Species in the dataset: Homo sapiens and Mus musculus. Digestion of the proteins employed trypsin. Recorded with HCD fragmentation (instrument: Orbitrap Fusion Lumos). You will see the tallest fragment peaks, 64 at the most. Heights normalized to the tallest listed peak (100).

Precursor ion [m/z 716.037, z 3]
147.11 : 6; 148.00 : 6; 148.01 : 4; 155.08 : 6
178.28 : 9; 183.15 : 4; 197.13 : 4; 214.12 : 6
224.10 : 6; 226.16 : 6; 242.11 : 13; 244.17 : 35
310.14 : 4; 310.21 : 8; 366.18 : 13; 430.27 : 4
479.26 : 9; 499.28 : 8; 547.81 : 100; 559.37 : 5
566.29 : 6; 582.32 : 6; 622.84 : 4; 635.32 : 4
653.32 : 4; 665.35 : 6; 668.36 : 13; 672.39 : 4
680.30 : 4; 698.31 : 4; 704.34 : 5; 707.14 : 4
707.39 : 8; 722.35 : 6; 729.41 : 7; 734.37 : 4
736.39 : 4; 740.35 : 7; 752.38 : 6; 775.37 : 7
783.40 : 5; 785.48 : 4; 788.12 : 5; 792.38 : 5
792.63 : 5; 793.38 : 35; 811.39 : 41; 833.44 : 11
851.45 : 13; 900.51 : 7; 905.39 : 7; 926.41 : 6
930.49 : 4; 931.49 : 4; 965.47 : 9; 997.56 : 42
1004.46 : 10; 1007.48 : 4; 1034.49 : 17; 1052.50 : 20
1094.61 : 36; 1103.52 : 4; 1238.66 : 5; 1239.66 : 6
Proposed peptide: IDHLSSSAPGSPPDLLESVPK
ID confidence: 99%
Mods: none; Calculated monoisotopic mass: 2145.0954 Da; Bonds covered: 16 of 20; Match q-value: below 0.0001; Source protein: Roquin-1 (RC3H1, Q5TC82); Protein positions: 525-545; Residues whose order the peaks leave open: I1-H3, L16-E17, S18-V19
Fragment ions:
y1 147.11
int(PG) 155.08
int(VP) 197.13
int(PGS-H2O) 224.10
y2-H2O 226.16
int(PGS) 242.11
y2 244.17
int(PPD) 310.14
b3 366.18
y4 430.27
b4 479.26
y9^2 499.28
y10^2 547.81
b5 566.29
y11-H2O^2 582.32
b6-H2O 635.32
b6 653.32
int(PPDLLE) 665.35
y13^2 668.36
y6 672.39
b7-H2O 722.35
b7 740.35
a8 783.40
y7 785.48
b8-H2O 793.38
b8 811.39
y8 900.51
b10 965.47
y9 997.56
b11-H2O 1034.49
b11 1052.50
y10 1094.61
y12 1238.66
y12 isotope 1239.66